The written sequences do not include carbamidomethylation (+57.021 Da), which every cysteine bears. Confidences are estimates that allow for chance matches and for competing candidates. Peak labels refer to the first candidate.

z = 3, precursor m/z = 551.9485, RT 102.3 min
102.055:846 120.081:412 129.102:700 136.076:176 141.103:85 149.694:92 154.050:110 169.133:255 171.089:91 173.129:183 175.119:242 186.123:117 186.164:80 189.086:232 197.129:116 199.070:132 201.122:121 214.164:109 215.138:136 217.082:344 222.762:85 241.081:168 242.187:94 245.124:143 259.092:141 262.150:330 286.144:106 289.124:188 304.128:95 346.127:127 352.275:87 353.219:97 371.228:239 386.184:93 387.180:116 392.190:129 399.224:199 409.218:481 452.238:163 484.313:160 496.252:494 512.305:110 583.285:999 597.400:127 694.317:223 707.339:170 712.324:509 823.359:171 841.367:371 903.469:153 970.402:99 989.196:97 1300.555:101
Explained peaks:
mz,ion
175.119,y1
262.150,y2
409.218,y3
496.252,y4
583.285,y5
712.324,y6
841.367,y7
970.402,y8
242.187,b2
371.228,b3
484.313,b4
597.400,b5
245.124,y2-17
392.190,y3-17
694.317,y6-18
823.359,y7-18
353.219,b3-18
173.129,int(IS-28)
189.086,int(SE-28)
199.070,int(SE-18)
201.122,int(IS)
217.082,int(SE)
241.081,int(EE-18)
259.092,int(EE)
346.127,int(SEE)
102.055,E immonium
120.081,F immonium
Possible peptides: {"IKEIISEEESSFSR": 0.99}
PTMs: none
Formula: C71H116N18O27
Theoretical neutral mass: 1652.8257 Da
Precursor mass error: -1.2 ppm
Explained intensity: 67%
Bonds covered: 12 of 13
Protein's organism: Physcomitrium patens

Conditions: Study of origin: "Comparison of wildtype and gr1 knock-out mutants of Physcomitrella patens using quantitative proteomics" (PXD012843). Sample species: Physcomitrium patens. 15N metabolic labelling of protonema, mill homogenisation, SDS extraction, FASP tryptic digestion; nanoLC C18 50 cm gradient on Q Exactive Plus, positive mode, top-12 HCD data-dependent acquisition. Experimental condition: material: protonema; treatment: high light; time: 1 h; mixed genotypes: wild type background (plastid roGFP2 sensor line) and gr1 knockout. The peptides come from proteins digested with trypsin. Spectra were acquired by HCD fragmentation.